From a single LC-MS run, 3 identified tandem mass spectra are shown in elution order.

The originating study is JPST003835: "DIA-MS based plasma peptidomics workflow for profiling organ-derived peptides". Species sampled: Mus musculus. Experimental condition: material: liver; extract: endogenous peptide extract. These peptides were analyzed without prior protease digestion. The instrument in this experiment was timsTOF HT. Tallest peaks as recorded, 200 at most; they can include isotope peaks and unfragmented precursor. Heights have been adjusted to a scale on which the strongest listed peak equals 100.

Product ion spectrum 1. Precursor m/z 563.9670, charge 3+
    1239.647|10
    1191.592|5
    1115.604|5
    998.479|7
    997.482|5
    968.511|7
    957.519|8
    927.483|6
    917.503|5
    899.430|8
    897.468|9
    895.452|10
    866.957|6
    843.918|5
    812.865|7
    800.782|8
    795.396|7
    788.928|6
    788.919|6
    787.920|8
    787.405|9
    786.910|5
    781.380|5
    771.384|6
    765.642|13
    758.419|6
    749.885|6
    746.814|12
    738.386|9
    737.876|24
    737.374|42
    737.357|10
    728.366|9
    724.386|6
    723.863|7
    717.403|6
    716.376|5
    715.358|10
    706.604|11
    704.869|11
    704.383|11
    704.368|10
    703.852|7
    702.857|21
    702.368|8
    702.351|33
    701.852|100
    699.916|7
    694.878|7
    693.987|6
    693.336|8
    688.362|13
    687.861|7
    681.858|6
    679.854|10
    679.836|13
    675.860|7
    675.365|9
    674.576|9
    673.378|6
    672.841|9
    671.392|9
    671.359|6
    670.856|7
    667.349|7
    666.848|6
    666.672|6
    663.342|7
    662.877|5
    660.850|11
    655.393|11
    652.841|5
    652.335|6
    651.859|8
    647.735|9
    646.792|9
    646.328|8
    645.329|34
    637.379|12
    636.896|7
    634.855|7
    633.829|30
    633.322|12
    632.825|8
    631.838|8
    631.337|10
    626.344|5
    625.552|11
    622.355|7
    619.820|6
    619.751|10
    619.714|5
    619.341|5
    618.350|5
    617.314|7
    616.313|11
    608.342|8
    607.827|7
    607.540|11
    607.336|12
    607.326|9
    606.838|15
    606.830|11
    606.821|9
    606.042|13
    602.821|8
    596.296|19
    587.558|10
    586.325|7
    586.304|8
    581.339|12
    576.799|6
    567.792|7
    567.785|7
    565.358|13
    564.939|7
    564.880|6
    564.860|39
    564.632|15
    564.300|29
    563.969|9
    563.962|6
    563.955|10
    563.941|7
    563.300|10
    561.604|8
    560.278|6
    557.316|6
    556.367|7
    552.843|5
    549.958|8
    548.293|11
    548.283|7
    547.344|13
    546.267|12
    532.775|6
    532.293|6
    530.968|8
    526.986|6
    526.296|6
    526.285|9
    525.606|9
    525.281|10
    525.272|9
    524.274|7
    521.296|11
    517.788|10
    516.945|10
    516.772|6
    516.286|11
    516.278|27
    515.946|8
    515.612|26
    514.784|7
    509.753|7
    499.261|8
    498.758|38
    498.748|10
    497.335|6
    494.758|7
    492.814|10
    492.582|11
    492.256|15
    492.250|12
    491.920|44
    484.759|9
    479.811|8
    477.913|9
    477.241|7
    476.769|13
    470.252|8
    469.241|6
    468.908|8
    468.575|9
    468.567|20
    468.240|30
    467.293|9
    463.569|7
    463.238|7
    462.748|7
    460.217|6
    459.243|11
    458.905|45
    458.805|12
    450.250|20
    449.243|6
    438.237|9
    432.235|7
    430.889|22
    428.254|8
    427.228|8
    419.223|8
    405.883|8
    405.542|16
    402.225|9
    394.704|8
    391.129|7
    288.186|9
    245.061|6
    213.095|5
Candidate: [Acetyl]-AGLGHPSAFGRATHAVV
Conf.: fairly high, 90%
PTMs: acetylation on the N-terminus
Precursor error: +2.6 ppm
From protein: N(G),N(G)-dimethylarginine dimethylaminohydrolase 1 (Ddah1, Q9CWS0)
Fragment ions: 288.186 y3 | 526.296 y5 | 957.519 y9 | 514.784 y10²⁺ | 1115.604 y11 | 606.830 y12²⁺ | 675.365 y13²⁺ | 526.285 y16³⁺ | 633.322 b13²⁺ | 701.852 b14²⁺ | 737.374 b15²⁺ | 786.910 b16²⁺ | 666.848 y13-NH3²⁺ | 715.358 b8-H2O | 460.217 b10-H2O²⁺ | 693.336 b14-NH3²⁺ | 728.366 b15-H2O²⁺ | 563.962 prec³⁺ | 607.326 y12²⁺ M+1 | 607.336 y12²⁺ M+1 | 607.827 y12²⁺ M+2 | 667.349 y13-NH3²⁺ M+1 | 702.351 b14²⁺ M+1 | 702.857 b14²⁺ M+2 | 737.876 b15²⁺ M+1 | 787.405 b16²⁺ M+1

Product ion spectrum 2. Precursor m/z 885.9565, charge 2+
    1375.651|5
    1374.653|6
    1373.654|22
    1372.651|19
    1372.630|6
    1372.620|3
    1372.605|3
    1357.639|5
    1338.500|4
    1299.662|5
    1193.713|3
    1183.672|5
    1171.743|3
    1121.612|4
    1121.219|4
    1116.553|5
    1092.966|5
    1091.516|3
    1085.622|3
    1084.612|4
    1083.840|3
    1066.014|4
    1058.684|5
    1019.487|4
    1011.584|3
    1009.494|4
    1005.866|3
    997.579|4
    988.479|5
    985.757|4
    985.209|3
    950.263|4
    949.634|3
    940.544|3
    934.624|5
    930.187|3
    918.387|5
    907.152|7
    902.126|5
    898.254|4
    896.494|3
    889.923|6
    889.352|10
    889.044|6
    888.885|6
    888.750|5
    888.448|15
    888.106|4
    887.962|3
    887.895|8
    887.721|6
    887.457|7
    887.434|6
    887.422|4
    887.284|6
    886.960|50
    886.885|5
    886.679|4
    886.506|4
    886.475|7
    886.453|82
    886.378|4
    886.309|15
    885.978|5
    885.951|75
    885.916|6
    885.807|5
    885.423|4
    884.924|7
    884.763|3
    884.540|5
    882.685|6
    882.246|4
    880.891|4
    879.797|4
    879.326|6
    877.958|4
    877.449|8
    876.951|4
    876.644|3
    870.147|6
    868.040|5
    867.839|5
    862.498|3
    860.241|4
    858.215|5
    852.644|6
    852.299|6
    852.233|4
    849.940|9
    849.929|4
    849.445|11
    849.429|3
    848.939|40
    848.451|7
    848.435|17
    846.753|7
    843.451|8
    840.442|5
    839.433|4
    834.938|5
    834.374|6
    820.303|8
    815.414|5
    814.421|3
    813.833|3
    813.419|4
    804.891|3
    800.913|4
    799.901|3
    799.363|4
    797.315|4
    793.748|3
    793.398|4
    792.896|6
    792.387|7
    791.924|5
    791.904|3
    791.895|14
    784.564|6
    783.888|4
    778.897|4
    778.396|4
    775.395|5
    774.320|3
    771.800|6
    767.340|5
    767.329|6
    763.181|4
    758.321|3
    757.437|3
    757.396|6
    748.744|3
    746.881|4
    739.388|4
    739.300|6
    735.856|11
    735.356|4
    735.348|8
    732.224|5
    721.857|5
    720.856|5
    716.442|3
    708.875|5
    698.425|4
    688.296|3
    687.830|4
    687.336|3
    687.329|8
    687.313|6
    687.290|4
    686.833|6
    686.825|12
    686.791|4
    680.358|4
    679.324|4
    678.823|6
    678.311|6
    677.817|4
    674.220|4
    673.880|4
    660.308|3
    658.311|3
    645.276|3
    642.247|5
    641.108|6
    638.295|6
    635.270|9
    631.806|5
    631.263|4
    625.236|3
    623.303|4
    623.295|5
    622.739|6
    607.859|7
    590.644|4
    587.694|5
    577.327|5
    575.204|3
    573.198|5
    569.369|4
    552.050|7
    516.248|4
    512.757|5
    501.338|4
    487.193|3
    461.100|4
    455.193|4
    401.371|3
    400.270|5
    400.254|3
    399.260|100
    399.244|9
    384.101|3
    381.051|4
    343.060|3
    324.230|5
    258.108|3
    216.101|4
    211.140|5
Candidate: QESQDVSGSRQAVPLIG
Conf.: high, 99%
PTMs: none
Precursor error: +4.3 ppm
From protein: Cyclin-dependent kinase inhibitor 1B (Cdkn1b, P46414)
Fragment ions: 399.260 y4 | 569.369 y6 | 940.544 y9 | 997.579 y10 | 1084.612 y11 | 1183.672 y12 | 757.396 y15²⁺ | 258.108 b2 | 774.320 b7 | 918.387 b9 | 1372.651 b13 | 686.825 b13²⁺ | 735.356 b14²⁺ | 791.895 b15²⁺ | 848.435 b16²⁺ | 813.419 y16-NH3²⁺ | 455.193 b4-H2O | 677.817 b13-H2O²⁺ | 678.311 b13-NH3²⁺ | 839.433 b16-H2O²⁺ | 876.951 prec-H2O²⁺ | 877.449 prec-NH3²⁺ | 885.951 prec²⁺ | 324.230 int. PLI | 877.958 prec-NH3²⁺ M+1 | 1085.622 y11 M+1 | 1373.654 b13 M+1 | 1374.653 b13 M+2 | 1375.651 b13 M+3

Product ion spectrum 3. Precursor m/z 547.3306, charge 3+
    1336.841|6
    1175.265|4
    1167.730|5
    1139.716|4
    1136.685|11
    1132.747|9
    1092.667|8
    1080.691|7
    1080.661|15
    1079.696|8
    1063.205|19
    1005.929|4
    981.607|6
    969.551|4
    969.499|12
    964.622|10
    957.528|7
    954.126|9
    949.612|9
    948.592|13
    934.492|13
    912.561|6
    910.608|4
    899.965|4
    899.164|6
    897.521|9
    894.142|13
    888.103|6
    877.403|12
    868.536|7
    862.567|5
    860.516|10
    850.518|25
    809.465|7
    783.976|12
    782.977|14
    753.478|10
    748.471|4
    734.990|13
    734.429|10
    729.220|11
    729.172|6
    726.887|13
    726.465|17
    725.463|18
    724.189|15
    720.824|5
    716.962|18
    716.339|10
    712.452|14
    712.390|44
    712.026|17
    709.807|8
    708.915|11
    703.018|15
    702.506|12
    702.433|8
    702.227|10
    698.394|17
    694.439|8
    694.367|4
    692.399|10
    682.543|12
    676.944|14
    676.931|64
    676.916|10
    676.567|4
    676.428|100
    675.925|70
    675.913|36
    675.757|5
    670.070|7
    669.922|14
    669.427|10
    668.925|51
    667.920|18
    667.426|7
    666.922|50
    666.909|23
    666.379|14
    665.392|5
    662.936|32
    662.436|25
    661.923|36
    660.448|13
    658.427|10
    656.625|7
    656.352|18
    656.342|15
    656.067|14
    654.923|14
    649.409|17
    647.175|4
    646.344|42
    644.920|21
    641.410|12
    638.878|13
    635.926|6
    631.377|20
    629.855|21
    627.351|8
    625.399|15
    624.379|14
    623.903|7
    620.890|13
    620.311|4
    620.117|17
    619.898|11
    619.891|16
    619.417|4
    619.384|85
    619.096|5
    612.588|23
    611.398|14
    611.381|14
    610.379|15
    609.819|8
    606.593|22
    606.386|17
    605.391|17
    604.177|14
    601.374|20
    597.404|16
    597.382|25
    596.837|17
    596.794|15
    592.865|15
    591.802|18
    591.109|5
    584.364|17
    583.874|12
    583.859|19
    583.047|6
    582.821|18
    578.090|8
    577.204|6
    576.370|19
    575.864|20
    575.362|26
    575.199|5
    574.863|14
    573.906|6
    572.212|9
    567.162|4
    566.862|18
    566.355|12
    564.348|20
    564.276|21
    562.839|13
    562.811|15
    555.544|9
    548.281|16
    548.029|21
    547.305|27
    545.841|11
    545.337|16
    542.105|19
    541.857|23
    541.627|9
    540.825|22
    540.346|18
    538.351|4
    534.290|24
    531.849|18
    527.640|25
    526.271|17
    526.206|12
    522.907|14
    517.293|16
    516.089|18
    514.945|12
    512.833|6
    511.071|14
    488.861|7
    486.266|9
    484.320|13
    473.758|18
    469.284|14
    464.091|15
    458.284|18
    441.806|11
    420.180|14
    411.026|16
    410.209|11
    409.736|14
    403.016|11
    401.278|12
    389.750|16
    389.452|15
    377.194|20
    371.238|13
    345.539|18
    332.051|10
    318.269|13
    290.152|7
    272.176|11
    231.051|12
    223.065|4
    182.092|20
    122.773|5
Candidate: TLRPGVKLTLSALVDG
Conf.: high, 99%
PTMs: none
Precursor error: +1.9 ppm
From protein: Non-selective voltage-gated ion channel VDAC2 (Vdac2, Q60930)
Fragment ions: 371.238 b3 | 624.379 b6 | 1079.696 b10 | 540.346 b10²⁺ | 583.859 b11²⁺ | 619.384 b12²⁺ | 675.925 b13²⁺ | 725.463 b14²⁺ | 782.977 b15²⁺ | 656.352 y7-H2O | 948.592 b9-H2O | 574.863 b11-H2O²⁺ | 575.362 b11-NH3²⁺ | 610.379 b12-H2O²⁺ | 666.922 b13-H2O²⁺ | 716.962 b14-NH3²⁺ | 575.864 b11-NH3²⁺ M+1 | 576.370 b11-NH3²⁺ M+2 | 584.364 b11²⁺ M+1 | 619.891 b12²⁺ M+1 | 667.426 b13-H2O²⁺ M+1 | 676.428 b13²⁺ M+1 | 676.931 b13²⁺ M+2 | 1080.691 b10 M+1